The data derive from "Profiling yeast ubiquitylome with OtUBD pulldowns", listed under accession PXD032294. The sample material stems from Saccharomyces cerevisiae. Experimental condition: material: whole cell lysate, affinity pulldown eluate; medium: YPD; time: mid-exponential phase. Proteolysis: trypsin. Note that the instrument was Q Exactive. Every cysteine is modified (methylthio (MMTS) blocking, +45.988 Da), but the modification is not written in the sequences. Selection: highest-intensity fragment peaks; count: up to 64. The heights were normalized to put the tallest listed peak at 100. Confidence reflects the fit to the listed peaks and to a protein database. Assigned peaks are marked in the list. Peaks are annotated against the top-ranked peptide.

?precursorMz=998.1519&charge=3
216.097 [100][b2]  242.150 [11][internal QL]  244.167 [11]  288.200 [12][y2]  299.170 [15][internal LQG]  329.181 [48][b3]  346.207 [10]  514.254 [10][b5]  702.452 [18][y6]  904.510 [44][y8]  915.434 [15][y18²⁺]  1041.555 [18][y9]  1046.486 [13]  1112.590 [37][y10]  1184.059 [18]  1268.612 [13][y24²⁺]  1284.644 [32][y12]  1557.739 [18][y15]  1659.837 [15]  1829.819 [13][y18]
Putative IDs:
- SQLQGLFQNFGNTSGEGDAHSDSTLLLR	0.90
Chemical formula: C127H198N38O46 | Calculated mass: 2991.4322 Da | Share of listed intensity explained: 86% | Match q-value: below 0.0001 | Protein: Uncharacterized RING finger protein YBR062C (YBR062C, P38239) | Position in protein: 34-61 | Taxon: Saccharomyces cerevisiae | Observed mass: 2991.434 Da